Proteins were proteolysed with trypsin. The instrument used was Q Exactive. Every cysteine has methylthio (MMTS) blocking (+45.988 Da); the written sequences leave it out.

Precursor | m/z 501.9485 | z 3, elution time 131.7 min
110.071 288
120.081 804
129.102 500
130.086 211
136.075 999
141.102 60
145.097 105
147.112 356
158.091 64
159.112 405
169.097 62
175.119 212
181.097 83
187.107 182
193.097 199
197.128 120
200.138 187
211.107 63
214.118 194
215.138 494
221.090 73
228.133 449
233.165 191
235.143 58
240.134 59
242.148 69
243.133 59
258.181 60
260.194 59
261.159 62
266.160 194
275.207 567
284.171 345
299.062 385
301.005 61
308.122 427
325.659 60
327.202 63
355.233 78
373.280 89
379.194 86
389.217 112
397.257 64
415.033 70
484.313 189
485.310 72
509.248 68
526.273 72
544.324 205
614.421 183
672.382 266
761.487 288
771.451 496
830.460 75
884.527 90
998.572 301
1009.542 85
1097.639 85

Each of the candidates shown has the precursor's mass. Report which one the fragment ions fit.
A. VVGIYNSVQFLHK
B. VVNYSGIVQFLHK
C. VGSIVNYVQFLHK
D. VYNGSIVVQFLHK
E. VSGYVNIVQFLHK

Which one? E, VSGYVNIVQFLHK.

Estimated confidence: high, 99%
Explained peaks:
y1	147.112
y2	284.171
y3	397.257
y4	544.324
y5	672.382
y6	771.451
y7	884.527
y8	998.572
y9	1097.639
b2	187.107
y1-H2O	129.102
y1-NH3	130.086
y2-H2O	266.160
b2-H2O	169.097
a2	159.112
internal GY-CO	193.097
internal NI-CO	200.138
internal VN	214.118
internal GY	221.090
internal NI	228.133
internal FL-CO	233.165
internal FL	261.159
internal SGY	308.122
internal VNI	327.202
internal QFL	389.217
internal QFLH	526.273
imm. H	110.071
imm. F	120.081
imm. Y	136.075